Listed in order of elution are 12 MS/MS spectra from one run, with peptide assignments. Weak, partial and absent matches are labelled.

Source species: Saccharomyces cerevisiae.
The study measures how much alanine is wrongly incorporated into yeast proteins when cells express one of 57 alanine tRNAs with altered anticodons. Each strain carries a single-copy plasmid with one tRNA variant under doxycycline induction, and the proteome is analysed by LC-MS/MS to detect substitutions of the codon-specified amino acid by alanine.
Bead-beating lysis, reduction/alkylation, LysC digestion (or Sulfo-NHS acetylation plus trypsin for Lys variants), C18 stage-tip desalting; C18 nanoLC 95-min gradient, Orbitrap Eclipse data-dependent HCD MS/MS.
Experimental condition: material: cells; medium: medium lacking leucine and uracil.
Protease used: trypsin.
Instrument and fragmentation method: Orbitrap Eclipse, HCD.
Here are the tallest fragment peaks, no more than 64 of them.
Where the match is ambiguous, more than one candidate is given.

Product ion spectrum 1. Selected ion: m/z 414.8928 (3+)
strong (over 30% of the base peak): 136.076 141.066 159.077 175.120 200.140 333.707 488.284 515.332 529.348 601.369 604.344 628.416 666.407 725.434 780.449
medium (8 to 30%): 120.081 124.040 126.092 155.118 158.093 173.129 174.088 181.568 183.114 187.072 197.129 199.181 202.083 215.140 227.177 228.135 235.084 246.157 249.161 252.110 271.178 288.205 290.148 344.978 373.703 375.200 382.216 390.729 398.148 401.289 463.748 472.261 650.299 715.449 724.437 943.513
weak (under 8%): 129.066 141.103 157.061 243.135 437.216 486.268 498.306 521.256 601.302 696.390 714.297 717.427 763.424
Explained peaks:
y(1): 175.120
y(4): 529.348
Imm-Y: 136.076
a(2): 159.077
y(5) 2+: 333.707
y(5): 666.407
y(6): 780.449
y(7)-NH3 2+: 463.748
y(6) 2+: 390.729
b(2): 187.072
y(7) 2+: 472.261
y(2): 288.205
y(6)-NH3 2+: 382.216
y(7): 943.513
y(1)-NH3: 158.093
y(2)-NH3: 271.178
y(6)-NH3: 763.424
Peptide: GEIYNHIQLR [98%]
Calculated mass: 1241.6517 Da; Bonds covered: 7 of 9; Order taken from the database: G1-E2, I7-Q8

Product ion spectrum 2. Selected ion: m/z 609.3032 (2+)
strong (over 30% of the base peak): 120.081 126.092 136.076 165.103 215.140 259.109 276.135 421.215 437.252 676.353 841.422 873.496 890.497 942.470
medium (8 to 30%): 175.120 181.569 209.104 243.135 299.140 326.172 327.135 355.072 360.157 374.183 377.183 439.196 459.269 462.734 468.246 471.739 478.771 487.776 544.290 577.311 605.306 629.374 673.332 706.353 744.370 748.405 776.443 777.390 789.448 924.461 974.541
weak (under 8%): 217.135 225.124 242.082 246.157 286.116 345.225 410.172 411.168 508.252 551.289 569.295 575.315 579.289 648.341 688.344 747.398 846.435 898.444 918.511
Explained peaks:
b(2): 276.135
y(7): 841.422
Imm-F: 120.081
y(8): 942.470
Imm-K(ac)-NH3: 126.092
b(2)-NH3: 259.109
y(7) 2+: 421.215
b(3): 377.183
y(3): 374.183
internal-PAEK(+42.01)H: 605.306
y(6): 744.370
internal-PAEK(+42.01): 468.246
y(4): 544.290
y(5): 673.332
y(8)-H2O 2+: 462.734
b(3)-NH3: 360.157
y(8)-H2O: 924.461
y(8) 2+: 471.739
internal-AEK(+42.01)H: 508.252
Peptide: FQTPAEK(+42.01)HAF [99%]
Calculated mass: 1216.5877 Da; Bonds covered: 6 of 9; Organism: Saccharomyces cerevisiae; Order taken from the database: F1-Q2, H8-F10

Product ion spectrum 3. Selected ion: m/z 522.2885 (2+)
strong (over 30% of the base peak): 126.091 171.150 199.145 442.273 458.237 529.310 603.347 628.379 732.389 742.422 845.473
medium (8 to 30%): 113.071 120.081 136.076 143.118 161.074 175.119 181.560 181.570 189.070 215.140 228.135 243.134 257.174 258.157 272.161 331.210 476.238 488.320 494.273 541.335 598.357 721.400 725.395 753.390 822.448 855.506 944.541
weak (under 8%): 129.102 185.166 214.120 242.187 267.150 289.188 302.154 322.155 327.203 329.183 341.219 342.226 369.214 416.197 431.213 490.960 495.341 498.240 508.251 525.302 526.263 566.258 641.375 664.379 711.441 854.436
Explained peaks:
y(7): 742.422
y(5): 529.310
y(4): 442.273
y(6): 628.379
y(1): 175.119
a(2): 161.074
b(2): 189.070
y(8): 855.506
y(7)-NH3: 725.395
internal-INV: 327.203
b(4): 416.197
b(3): 302.154
b(5)-NH3: 498.240
Peptide: GMINVSPIGR [99%]
Calculated mass: 1042.5593 Da; Bonds covered: 6 of 9; Organism: Saccharomyces cerevisiae; Order taken from the database: G1-M2, P7-G9

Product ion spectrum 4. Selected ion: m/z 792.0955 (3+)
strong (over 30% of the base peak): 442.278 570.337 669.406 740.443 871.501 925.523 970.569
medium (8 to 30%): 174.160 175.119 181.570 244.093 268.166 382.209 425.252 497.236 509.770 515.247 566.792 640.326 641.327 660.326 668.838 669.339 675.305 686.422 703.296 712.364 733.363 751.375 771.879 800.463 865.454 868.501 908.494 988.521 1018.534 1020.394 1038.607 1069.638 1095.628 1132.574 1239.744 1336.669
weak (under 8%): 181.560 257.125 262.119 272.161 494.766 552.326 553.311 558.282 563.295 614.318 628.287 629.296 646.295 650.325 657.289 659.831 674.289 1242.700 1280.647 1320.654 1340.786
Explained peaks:
y(8): 925.523
y(3): 442.278
y(5): 669.406
y(6): 740.443
y(4): 570.337
y(10): 1095.628
b(7): 751.375
y(7): 868.501
b(9): 1018.534
b(12): 1336.669
y(1): 175.119
b(7)-H2O: 733.363
y(9): 1038.607
b(12) 2+ M+1: 669.339
internal-PK(+42.01)N: 382.209
b(10): 1132.574
b(11) 2+: 640.326
b(10) 2+: 566.792
b(12)-NH3 2+: 660.326
b(12) 2+: 668.838
y(3)-NH3: 425.252
b(9) 2+: 509.770
internal-PK(+42.01): 268.166
y(8)-NH3: 908.494
b(10)-NH3 2+: 558.282
y(11): 1242.700
b(5): 563.295
internal-NF: 262.119
internal-GQA: 257.125
b(12)-H2O 2+: 659.831
y(4)-H2O: 552.326
b(6): 650.325
y(4)-NH3: 553.311
Peptide: NPLTHSTPK(+42.01)NFGIGQAVQPK(+42.01)R [90%]
Calculated mass: 2373.2553 Da; Bonds covered: 14 of 20; Order taken from the database: N1-H5, P8-K9, P19-K20

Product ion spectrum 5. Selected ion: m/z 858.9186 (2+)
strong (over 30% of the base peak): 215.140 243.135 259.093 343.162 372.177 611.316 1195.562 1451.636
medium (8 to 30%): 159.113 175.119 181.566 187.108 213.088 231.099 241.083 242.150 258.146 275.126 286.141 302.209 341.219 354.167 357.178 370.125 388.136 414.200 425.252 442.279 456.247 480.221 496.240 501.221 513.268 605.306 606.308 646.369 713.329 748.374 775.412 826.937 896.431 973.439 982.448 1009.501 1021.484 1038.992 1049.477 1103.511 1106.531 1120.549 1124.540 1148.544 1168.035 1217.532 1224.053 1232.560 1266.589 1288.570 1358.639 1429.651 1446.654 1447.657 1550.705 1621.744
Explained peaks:
y(9): 1124.540
y(3): 442.279
y(5): 646.369
a(2): 159.113
y(11): 1358.639
y(9)-H2O: 1106.531
y(1): 175.119
b(3): 258.146
b(2): 187.108
y(3)-NH3: 425.252
y(6): 775.412
Peptide: SVATYADSFEGFPK(+42.01)R [99%]
Calculated mass: 1715.8155 Da; Bonds covered: 8 of 14; Organism: Saccharomyces cerevisiae; Order taken from the database: S1-V2, Y5-A6, D7-F9, G11-F12, P13-K14

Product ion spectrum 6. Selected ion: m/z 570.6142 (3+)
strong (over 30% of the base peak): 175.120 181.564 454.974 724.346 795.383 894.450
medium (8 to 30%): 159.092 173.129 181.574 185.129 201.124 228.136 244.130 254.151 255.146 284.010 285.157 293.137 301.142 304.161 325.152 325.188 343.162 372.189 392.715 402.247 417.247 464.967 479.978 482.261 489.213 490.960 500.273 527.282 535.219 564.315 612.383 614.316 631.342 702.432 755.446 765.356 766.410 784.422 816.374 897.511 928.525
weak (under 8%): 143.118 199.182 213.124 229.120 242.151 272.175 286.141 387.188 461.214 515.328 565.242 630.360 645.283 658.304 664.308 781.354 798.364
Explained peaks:
y(6): 795.383
y(5): 724.346
y(7): 894.450
y(1): 175.120
y(4): 564.315
y(3): 417.247
b(8): 816.374
b(3)-H2O: 254.151
internal-N(+0.98)GK(+42.01): 343.162
y(2): 304.161
b(8)-H2O: 798.364
b(4): 387.188
b(11)-NH3 2+: 565.242
Imm-K(ac): 143.118
Peptide: GTLDSN(+0.98)GK(+42.01)VAC(+57.02)FLER [90%]
Calculated mass: 1708.8090 Da; Bonds covered: 8 of 14; Organism: Saccharomyces cerevisiae; Order taken from the database: G1-D4, S5-K8

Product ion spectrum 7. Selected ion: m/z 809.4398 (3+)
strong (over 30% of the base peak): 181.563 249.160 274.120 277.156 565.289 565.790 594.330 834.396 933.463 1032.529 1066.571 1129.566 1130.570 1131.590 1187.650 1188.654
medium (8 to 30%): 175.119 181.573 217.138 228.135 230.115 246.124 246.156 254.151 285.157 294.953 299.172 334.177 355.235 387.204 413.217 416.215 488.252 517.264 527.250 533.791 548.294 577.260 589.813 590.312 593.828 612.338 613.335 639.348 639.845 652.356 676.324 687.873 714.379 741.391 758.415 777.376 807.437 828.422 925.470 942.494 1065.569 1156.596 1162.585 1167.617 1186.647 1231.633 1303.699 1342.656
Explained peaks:
y(8): 834.396
y(9): 933.463
y(10): 1032.529
b(5)-H2O: 594.330
b(3): 355.235
y(5): 577.260
y(2): 246.156
y(7): 777.376
y(1): 175.119
b(11)-H2O 2+ M+1: 590.312
b(11)-H2O 2+: 589.813
b(10) 2+: 548.294
b(12)-NH3 2+: 639.845
b(12)-H2O 2+: 639.348
y(6): 676.324
b(5): 612.338
b(9): 925.470
Peptide: ALK(+42.01)QEGAANK(+42.01)TVVVVGTVTDDAR [90%]
Calculated mass: 2425.2813 Da; Bonds covered: 12 of 22; Organism: Saccharomyces cerevisiae; Order taken from the database: A1-K3, Q4-E5, G6-N9, T11-V13, T19-D21

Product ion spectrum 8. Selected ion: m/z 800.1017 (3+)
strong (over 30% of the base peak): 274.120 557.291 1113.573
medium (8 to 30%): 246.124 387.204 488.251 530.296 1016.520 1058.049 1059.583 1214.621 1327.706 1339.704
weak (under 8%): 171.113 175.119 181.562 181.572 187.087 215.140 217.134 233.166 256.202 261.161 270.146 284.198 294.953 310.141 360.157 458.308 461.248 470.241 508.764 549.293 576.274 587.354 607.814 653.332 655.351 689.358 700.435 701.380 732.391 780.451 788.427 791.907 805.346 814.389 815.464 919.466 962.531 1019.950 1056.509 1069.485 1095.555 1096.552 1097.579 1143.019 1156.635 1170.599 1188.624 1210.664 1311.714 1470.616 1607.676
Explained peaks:
y(8): 1059.583
y(17) 2+: 1058.049
b(11): 1339.704
y(8) 2+: 530.296
a(2): 256.202
b(9) 2+: 549.293
y(1): 175.119
b(9): 1097.579
y(7): 962.531
y(5): 700.435
y(6): 815.464
a(11): 1311.714
b(2): 284.198
y(3): 458.308
y(9): 1188.624
b(10): 1210.664
y(4): 587.354
b(5): 701.380
Peptide: K(+42.01)LTC(+57.02)RPGLELEPFDLEK(+42.01)IR [90%]
Calculated mass: 2397.2726 Da; Bonds covered: 11 of 18; Order taken from the database: K1-L2, T3-R5, P6-E9, K17-I18

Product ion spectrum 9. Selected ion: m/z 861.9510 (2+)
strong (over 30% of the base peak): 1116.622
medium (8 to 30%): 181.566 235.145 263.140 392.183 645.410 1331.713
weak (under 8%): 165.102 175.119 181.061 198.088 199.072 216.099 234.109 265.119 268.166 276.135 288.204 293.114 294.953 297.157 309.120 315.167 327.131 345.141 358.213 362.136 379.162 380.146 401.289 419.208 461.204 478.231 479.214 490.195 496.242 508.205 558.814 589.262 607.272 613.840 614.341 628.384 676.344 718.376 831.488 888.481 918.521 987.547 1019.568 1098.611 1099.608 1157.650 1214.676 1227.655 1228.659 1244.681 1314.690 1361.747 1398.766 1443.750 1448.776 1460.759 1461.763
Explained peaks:
y(9): 1116.622
a(2): 235.145
y(5): 645.410
b(2): 263.140
y(11): 1331.713
b(3): 392.183
y(7): 918.521
internal-YE: 293.114
y(12) M+1: 1461.763
y(6): 831.488
y(1): 175.119
y(10): 1244.681
internal-ESQ-H2O: 327.131
y(12): 1460.759
internal-SQ: 216.099
y(8): 1019.568
y(2): 288.204
y(9) 2+: 558.814
y(9)-H2O M+1: 1099.608
b(4): 479.214
internal-YES-H2O: 362.136
b(4)-H2O: 461.204
y(9)-H2O: 1098.611
internal-YES: 380.146
internal-YE-CO: 265.119
y(5)-NH3: 628.384
b(5)-H2O: 589.262
internal-YESQ: 508.205
internal-ESQ: 345.141
y(11)-NH3: 1314.690
internal-SQ-H2O: 198.088
y(10)-NH3 M+1: 1228.659
y(10)-H2O 2+ M+1: 614.341
y(10)-NH3: 1227.655
b(5): 607.272
y(3): 401.289
internal-PFL: 358.213
y(10)-H2O 2+: 613.840
Peptide: VYESQPTSWPFLLR [99%]
Calculated mass: 1721.8777 Da; Bonds covered: 11 of 13; Organism: Saccharomyces cerevisiae; Order taken from the database: V1-Y2, P10-F11

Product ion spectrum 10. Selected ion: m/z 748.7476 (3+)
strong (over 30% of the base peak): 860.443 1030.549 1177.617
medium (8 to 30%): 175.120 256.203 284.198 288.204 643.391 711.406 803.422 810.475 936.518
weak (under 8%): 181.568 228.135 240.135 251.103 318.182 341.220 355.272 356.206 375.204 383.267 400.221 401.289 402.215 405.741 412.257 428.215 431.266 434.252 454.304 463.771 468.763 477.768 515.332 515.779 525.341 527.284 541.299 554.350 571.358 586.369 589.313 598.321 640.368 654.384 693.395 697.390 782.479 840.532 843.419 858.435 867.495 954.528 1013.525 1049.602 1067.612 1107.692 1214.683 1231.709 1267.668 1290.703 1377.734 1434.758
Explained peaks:
y(8): 860.443
y(9): 1030.549
y(10): 1177.617
y(6): 643.391
a(2): 256.203
b(7): 711.406
y(7): 803.422
b(8): 810.475
b(10)-H2O: 936.518
b(2): 284.198
y(2): 288.204
y(1): 175.120
b(3): 383.267
y(4): 515.332
y(13): 1434.758
b(6): 654.384
b(10): 954.528
y(9) 2+: 515.779
b(5): 525.341
b(11)-H2O: 1049.602
b(8) 2+: 405.741
b(4): 454.304
y(5): 586.369
b(9): 867.495
y(11): 1290.703
internal-FK(+42.01): 318.182
b(12): 1214.683
y(10) 2+: 589.313
b(9) 2+: 434.252
y(3): 401.289
y(8)-NH3: 843.419
b(11): 1067.612
b(10)-H2O 2+: 468.763
y(12): 1377.734
b(7)-H2O: 693.395
internal-K(+42.01)G: 228.135
a(8): 782.479
b(7) 2+: 356.206
a(3): 355.272
internal-FK(+42.01)G: 375.204
b(10) 2+: 477.768
y(7) 2+: 402.215
internal-LFK(+42.01): 431.266
internal-ANIL: 412.257
y(9)-NH3: 1013.525
internal-NIL: 341.220
Peptide: K(+42.01)IVAAEGVGSLFK(+42.01)GC(+57.02)GANILR [70%] or (+42.01)-KIVAAEGVGSLFK(+42.01)GC(+57.02)GANILR [10%]

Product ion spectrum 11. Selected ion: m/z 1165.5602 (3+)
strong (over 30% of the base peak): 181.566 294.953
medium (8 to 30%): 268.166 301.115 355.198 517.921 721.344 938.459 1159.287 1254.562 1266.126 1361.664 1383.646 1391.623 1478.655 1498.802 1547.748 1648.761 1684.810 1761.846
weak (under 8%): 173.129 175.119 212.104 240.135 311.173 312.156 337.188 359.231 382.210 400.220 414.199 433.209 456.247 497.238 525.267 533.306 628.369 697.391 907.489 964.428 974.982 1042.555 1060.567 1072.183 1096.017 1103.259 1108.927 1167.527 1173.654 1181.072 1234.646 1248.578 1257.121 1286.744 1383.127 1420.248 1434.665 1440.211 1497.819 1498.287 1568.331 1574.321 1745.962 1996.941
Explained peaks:
b(3): 301.115
y(12): 1547.748
y(13): 1684.810
y(11): 1361.664
y(5): 721.344
b(5)-H2O: 497.238
y(10): 1248.578
y(22) 2+: 1383.127
y(1): 175.119
y(7): 964.428
b(4): 414.199
b(22)-NH3 2+: 1257.121
Peptide: DGQITITPK(+42.01)SSEAEYFHWLGNIQDWC(+57.02)ISR at M+1 [90%]
Calculated mass: 3492.6409 Da; Bonds covered: 10 of 28; Organism: Saccharomyces cerevisiae; Order taken from the database: D1-Q3, T5-T7, P8-F16, G20-I22, Q23-D24, W25-S28

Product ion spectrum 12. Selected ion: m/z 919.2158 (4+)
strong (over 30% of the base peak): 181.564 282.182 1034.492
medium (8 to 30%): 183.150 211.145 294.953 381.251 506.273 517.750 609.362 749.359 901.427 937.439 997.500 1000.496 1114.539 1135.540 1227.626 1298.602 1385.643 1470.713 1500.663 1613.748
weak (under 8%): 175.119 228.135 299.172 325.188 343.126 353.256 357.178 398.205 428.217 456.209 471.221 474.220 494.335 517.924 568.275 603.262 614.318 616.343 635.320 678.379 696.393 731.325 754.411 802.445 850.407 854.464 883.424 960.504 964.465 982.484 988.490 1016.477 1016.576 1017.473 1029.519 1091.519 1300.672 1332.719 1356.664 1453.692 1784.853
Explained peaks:
y(9): 1034.492
internal-PIA: 282.182
y(9) 2+: 517.750
y(10): 1135.540
internal-PI-CO: 183.150
y(4): 506.273
internal-PIAV: 381.251
y(13): 1500.663
internal-PI: 211.145
y(8): 937.439
internal-PIAVLD: 609.362
y(14): 1613.748
y(12): 1385.643
b(11): 1227.626
y(11): 1298.602
y(6): 749.359
b(13): 1470.713
y(18) 2+: 997.500
internal-PIAVL: 494.335
y(7): 850.407
y(10) 2+: 568.275
b(4)-NH3: 343.126
internal-NLE: 357.178
b(11) 2+: 614.318
internal-NL: 228.135
internal-NLEN: 471.221
b(5)-NH3: 456.209
b(13)-NH3: 1453.692
y(1): 175.119
y(18)-H2O 2+: 988.490
y(9)-NH3: 1017.473
y(5): 635.320
internal-NPI: 325.188
b(8)-H2O: 883.424
y(9)-H2O: 1016.477
Peptide: NGSTLEQK(+43.01)VNLENPIPIAVLDSYTPSTNEPYAR [90%]
Calculated mass: 3672.8271 Da; Bonds covered: 15 of 32; Organism: Saccharomyces cerevisiae; Order taken from the database: N1-L11, E12-N13, P14-I15, P16-V19, P30-A32